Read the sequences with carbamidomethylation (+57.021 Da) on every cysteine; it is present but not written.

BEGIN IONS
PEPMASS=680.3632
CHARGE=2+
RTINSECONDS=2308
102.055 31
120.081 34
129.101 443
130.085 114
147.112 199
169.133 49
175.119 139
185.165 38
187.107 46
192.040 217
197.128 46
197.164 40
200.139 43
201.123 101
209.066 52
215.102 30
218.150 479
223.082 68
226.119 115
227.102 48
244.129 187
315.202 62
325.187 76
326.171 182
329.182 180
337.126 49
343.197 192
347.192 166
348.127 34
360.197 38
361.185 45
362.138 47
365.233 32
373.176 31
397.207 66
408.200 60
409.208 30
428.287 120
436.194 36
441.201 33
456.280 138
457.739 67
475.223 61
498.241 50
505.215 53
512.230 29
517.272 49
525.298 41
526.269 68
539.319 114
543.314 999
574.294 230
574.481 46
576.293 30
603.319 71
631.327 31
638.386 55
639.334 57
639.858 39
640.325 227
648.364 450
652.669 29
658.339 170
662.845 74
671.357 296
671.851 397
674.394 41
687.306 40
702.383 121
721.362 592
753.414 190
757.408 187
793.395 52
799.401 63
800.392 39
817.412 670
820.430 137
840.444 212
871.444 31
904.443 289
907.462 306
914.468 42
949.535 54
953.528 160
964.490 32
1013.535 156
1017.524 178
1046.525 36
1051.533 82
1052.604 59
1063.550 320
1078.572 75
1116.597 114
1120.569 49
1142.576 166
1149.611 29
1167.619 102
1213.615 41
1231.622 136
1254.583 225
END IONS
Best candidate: KDVIM[+15.9949]VDPVEAK
ID confidence: 99%
Mods: oxidation on M5; Chemical formula: C59H102N14O20S; Calculated mass: 1358.7116 Da; Explained intensity: 72%; Bonds covered: 11 of 11; From protein: Uncharacterized protein (KIW84_040359, A0A9D4X7B5); Location: 65-76; Species: Pisum sativum; Neutral mass: 1358.712 Da; Residues the ladder does not order: none
Annotated peaks: 543.314 [y5], 817.412 [b7], 218.150 [y2], 648.364 [parent-CH4SO²⁺], 129.101 [y1-H2O], 671.851 [parent-NH3²⁺], 671.357 [parent-H2O²⁺], 904.443 [y8], 640.325 [y6-H2O], 840.444 [y8-CH4SO], 147.112 [y1], 343.197 [b3], 753.414 [b7-CH4SO], 244.129 [b2], 757.408 [y7], 326.171 [b3-NH3], 329.182 [y3-H2O], 1017.524 [y9], 658.339 [y6], 1142.576 [b10], 347.192 [y3], 953.528 [y9-CH4SO], 1013.535 [b9], 456.280 [b4], 1231.622 [y11], 702.383 [b6], 428.287 [a4], 226.119 [b2-H2O], 130.085 [y1-NH3], 539.319 [b5-CH4SO], 1116.597 [y10], 1167.619 [y11-CH4SO], 201.123 [y2-NH3], 325.187 [b3-H2O], 1078.572 [b10-CH4SO], 603.319 [b5], 457.739 [b8²⁺], 397.207 [internal PVEA], 799.401 [b7-H2O], 315.202 [a3], 475.223 [internal DVIM[+15.9949]], 1052.604 [y10-CH4SO], 638.386 [b6-CH4SO], 949.535 [b9-CH4SO], 169.133 [internal PV-CO], 227.102 [b2-NH3], 362.138 [internal M[+15.9949]VD], 187.107 [internal DV-CO], 197.128 [internal PV], 200.139 [y2-H2O], 914.468 [b8], 525.298 [y5-H2O], 674.394 [a6], 1213.615 [b11], 800.392 [b7-NH3], 360.197 [internal VIM[+15.9949]], 441.201 [internal DPVE], 102.055 [imm. E], 409.208 [b7²⁺], 215.102 [internal DV], 1149.611 [b11-CH4SO]

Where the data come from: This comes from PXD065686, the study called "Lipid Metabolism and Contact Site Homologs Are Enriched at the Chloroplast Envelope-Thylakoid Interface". The sample was prepared from Lathyrus oleraceus. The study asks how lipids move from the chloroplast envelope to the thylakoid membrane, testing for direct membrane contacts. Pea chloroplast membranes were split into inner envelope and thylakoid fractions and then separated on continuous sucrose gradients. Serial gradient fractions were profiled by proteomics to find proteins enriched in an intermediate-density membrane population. Recorded for this sample: material: chloroplast membrane fraction; extract: sucrose gradient membrane fraction, in-gel tryptic digest. The protease here was trypsin. Spectra were acquired on Orbitrap Eclipse.